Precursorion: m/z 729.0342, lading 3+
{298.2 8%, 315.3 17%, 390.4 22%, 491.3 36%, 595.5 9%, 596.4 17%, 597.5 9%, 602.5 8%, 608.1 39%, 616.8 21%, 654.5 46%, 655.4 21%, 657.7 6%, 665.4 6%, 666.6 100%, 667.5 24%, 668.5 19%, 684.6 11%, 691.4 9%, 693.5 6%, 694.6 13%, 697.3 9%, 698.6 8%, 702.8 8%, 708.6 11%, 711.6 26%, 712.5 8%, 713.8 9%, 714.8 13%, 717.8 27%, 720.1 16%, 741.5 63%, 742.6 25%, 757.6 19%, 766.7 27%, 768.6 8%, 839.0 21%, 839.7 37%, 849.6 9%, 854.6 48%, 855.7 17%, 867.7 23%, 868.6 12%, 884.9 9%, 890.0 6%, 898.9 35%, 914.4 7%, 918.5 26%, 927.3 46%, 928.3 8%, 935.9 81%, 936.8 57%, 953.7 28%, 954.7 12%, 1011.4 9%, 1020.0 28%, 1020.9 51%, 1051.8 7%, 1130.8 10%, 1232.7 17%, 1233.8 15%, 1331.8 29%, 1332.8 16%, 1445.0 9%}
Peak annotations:
390.4,y3
491.3,y4
654.5,y5
741.5,y6
854.6,y7
953.7,y8
602.5,y10++
935.9,y17++
596.4,b5
768.6,b7
867.7,b8
1232.7,b11
616.8,b11++
1331.8,b12
666.6,b12++
1445.0,b13
766.7,b14++
898.9,b16++
927.3,b17++
1020.0,b18++
298.2,b2-NH3
849.6,b8-H2O
1051.8,b10-H2O
608.1,b11-H2O++
657.7,b12-H2O++
757.6,b14-H2O++
1011.4,b18-H2O++
315.3,b2 or y2-H2O
655.4,y5 isotope
742.6,y6 isotope
855.7,y7 isotope
868.6,b8 isotope
954.7,y8 isotope
1233.8,b11 isotope
1332.8,b12 isotope
Leading candidate: WQPAIATVDSYVISYTGE(cam)K
Confidence: 70%
Measured neutral mass: 2184.081 Da

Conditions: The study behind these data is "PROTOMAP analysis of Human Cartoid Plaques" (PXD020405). Source species: Homo sapiens. The proteins had been digested by trypsin. Note that fragmentation was by CID. Fragment tolerance: 0.5 m/z.